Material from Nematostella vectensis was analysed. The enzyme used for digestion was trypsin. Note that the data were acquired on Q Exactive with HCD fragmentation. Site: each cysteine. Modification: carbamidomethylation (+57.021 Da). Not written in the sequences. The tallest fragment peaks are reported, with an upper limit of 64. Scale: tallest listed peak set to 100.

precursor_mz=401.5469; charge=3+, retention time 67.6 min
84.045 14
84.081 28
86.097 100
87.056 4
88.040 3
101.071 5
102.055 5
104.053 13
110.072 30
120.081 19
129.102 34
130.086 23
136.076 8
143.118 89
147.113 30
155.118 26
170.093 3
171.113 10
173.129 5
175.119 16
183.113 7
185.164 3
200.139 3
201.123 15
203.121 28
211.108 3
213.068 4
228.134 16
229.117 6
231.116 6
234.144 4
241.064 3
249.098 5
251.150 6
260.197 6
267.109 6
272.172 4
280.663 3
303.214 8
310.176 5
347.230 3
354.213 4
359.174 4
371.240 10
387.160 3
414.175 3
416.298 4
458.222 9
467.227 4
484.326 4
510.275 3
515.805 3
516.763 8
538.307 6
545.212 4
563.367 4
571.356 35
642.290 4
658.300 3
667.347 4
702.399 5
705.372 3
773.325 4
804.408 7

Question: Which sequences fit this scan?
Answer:
  GIVEHEFMIK, probability 0.99

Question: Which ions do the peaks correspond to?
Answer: 84.045 E-H2O immonium | 84.081 K-NH3 immonium | 86.097 L/I immonium | 102.055 E immonium | 104.053 M immonium | 110.072 H immonium | 120.081 F immonium | 129.102 y(1)-H2O | 130.086 y(1)-NH3 | 143.118 a(2) | 147.113 y(1) | 171.113 b(2) | 201.123 VE-CO internal | 211.108 VE-H2O internal | 229.117 VE internal | 249.098 EH-H2O internal | 260.197 y(2) | 267.109 EH internal | 414.175 HEF internal | 458.222 y(7)-H2O++ | 467.227 y(7)++ | 516.763 y(8)++ | 538.307 y(4) | 667.347 y(5) | 804.408 y(6)

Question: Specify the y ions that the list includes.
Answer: y1, y2, y4, y5, y6, y7 and y8.

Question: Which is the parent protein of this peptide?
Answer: Uncharacterized protein (NEMVEDRAFT_v1g234118, A7RKI8), residues 187 to 196.

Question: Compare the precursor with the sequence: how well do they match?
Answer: Computed m/z 401.5461, giving +1.9 ppm error.

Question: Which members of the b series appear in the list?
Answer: b2.